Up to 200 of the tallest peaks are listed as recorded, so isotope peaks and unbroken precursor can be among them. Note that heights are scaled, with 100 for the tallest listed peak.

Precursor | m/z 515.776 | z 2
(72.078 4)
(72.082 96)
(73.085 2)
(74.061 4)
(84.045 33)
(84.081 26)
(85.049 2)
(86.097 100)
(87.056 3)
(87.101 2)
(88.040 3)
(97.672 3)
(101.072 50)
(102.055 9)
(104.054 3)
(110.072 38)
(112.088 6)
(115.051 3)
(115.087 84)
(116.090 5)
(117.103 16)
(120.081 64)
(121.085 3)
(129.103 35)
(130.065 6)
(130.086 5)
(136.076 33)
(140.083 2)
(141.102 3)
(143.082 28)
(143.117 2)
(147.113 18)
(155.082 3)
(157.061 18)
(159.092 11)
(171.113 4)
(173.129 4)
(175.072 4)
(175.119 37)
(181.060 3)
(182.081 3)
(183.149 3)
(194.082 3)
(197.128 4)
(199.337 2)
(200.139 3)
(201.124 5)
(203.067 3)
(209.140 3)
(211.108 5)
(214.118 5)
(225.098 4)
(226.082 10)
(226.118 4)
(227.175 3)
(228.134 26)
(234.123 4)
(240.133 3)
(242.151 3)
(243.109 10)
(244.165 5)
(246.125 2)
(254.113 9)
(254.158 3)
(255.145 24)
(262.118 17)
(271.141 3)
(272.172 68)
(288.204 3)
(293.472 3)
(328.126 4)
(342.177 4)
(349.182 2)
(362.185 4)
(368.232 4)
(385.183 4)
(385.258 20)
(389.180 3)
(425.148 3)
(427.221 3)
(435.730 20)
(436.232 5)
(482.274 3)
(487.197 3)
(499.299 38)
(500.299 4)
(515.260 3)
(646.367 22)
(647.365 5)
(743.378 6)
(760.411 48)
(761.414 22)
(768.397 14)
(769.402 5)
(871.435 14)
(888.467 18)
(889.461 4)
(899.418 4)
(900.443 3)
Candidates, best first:
#1 [+43.0058]-VQNFNLPR 99%
Modifications: carbamylation on the N-terminus
Molecular formula: C45H71N15O13
Intensity explained: 68%
Bonds covered: 7 of 7
From protein: Guanylate-binding protein 5 (GBP5, Q96PP8)
Organism: Homo sapiens
Precursor neutral mass: 1029.537 Da
Matched peaks: Imm-V at 72.082 | Imm-V M+1 at 73.085 | Imm-Q-NH3 at 84.045 | Imm-Q-NH3 M+1 at 85.049 | Imm-L/I at 86.097 | Imm-N at 87.056 | Imm-L/I M+1 at 87.101 | Imm-Q at 101.072 | Imm-R-NH3 at 112.088 | a1 at 115.087 | a1 M+1 at 116.090 | Imm-F at 120.081 | Imm-F M+1 at 121.085 | b1 at 143.082 | y1 at 175.119 | int NL-CO at 200.139 | int NL at 228.134 | int NF-CO at 234.123 | int QN at 243.109 | b2-NH3 at 254.113 | y2-NH3 at 255.145 | int NF at 262.118 | b2 at 271.141 | y2 at 272.172 | y3-NH3 at 368.232 | b3 at 385.183 | y3 at 385.258 | y4-NH3 at 482.274 | y4 at 499.299 | y4 M+1 at 500.299 | y5 at 646.367 | y5 M+1 at 647.365 | y6-NH3 at 743.378 | y6 at 760.411 | y6 M+1 at 761.414 | y7-NH3 at 871.435 | y7 at 888.467

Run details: The biological source of the sample is Homo sapiens. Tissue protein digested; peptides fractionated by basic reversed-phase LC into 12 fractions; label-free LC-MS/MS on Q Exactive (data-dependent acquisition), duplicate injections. Digestion protease: trypsin. Precursors were fragmented using HCD.